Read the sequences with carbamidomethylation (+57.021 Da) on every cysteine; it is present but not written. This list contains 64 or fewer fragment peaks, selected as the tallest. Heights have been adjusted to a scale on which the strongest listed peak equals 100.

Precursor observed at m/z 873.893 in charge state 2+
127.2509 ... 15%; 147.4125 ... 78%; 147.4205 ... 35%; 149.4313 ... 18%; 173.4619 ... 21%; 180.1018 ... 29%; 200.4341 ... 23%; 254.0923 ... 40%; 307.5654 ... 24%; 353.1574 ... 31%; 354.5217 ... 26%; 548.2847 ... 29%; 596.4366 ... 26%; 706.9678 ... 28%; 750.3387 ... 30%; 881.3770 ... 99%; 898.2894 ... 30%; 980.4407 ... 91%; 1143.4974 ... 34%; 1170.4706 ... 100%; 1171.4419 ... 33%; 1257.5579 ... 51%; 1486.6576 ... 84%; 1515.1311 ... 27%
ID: IM[Oxidation]TQNYVMSDGSTQR - 99%
Calculated mass: 1745.7713 Da
Bonds covered: 7 of 14
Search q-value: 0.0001
From protein: Adenosine 3'-phospho 5'-phosphosulfate transporter 1 (LOC113499723, A0A7E5W6H1)
Location: 132-146
Protein's organism: Trichoplusia ni
Residues the ladder does not order: I1-M2, T3-Q4, S9-D10, G11-R15
Peak identities: 881.3770 -> y8 | 980.4407 -> y9 | 1486.6576 -> y13 | 1257.5579 -> y11 | 1143.4974 -> y10 | 750.3387 -> y7 | 548.2847 -> y5

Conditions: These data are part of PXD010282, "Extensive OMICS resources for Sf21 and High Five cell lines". Species in the dataset: Spodoptera frugiperda and Trichoplusia ni. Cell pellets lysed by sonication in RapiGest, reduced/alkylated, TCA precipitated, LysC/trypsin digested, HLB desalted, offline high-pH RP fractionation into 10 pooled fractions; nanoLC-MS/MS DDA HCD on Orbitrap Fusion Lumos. Sample details: strain: High Five; material: cells; extract: tryptic peptides, high pH reversed-phase prefractionated; method: MaxQuant Andromeda peak list, HCD FTMS. Proteolysis was carried out with trypsin. Note that fragments of known charge are reported as if singly charged.